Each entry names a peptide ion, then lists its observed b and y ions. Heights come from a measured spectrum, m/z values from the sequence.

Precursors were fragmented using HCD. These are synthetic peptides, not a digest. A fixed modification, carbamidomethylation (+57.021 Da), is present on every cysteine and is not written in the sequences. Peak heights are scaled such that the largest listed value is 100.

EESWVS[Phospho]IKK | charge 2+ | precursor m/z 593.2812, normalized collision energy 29
> 147.113(92) [y1]
> 259.092(90) [b2]
> 275.208(69) [y2]
> 346.124(29) [b3]
> 388.292(14) [y3]
> 420.723(11) [y6++]
> 464.239(16) [y7++]
> 555.290(70) [y4]
> 654.359(30) [y5]
> 840.438(34) [y6]
> 927.470(100) [y7]

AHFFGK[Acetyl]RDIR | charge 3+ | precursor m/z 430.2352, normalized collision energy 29
> 175.119(11) [y1]
> 209.103(55) [b2]
> 288.203(98) [y2]
> 356.172(8) [b3]
> 393.733(4) [y6++]
> 403.230(4) [y3]
> 467.267(24) [y7++]
> 501.251(4) [b8++]
> 540.801(100) [y8++]
> 609.331(5) [y9++]

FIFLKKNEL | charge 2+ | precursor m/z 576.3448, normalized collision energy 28
> 132.102(3) [y1]
> 261.160(50) [b2]
> 372.734(2) [y6++]
> 375.187(2) [y3]
> 389.255(2) [b6++]
> 408.228(18) [b3]
> 446.269(71) [y7++]
> 502.811(24) [y8++]
> 503.282(20) [y4]
> 510.797(13) [b8++]
> 521.312(3) [b4]
> 631.377(35) [y5]
> 649.407(1) [b5]
> 744.461(27) [y6]
> 777.502(2) [b6]
> 891.545(100) [b7]
> 1004.614(4) [y8]